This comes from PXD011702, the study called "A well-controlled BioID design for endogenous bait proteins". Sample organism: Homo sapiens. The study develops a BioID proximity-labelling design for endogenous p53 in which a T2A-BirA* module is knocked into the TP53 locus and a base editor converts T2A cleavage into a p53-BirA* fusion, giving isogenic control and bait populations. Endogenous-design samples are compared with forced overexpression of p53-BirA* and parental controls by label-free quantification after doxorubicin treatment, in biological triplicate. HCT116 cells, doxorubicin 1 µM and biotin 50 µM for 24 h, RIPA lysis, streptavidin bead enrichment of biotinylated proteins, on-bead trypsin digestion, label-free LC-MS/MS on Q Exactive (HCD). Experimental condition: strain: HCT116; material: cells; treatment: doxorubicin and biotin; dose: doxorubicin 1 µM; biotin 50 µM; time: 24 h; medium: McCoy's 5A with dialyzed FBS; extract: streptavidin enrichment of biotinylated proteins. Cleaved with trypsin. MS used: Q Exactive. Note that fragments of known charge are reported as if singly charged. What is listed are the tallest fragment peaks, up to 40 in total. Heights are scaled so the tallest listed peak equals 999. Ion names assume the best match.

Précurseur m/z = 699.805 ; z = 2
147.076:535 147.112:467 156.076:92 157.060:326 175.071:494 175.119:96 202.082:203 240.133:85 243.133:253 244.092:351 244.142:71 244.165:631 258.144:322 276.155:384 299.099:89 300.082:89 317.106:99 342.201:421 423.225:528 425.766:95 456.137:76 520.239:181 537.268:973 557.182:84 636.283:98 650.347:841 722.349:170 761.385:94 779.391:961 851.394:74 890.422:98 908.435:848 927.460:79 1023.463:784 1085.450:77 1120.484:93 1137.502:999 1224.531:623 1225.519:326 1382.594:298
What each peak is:
147.112  y1 +K
276.155  y2 +E
423.225  y3 +F
537.268  y4 +N
650.347  y5 +L
779.391  y6 +E
908.435  y7 +E
1023.463  y8 +D
1137.502  y9 +N
1224.531  y10 +S
175.071  b2 +SS
258.144  y2-H2O
520.239  y4-NH3
761.385  y6-H2O
890.422  y7-H2O
1120.484  y9-NH3
157.060  b2-H2O
244.092  b3-H2O
147.076  a2
202.082  int. SN
243.133  int. EL
299.099  int. SND-H2O
317.106  int. SND
Possible peptides:
* SSSNDEELNFEK (high)
PTMs: none
Elemental formula: C57H87N15O26
Theoretical neutral mass: 1397.5947 Da
Intensity explained: 79%
Cleavages seen: 10 of 11
Specificity: one end was not made by the enzyme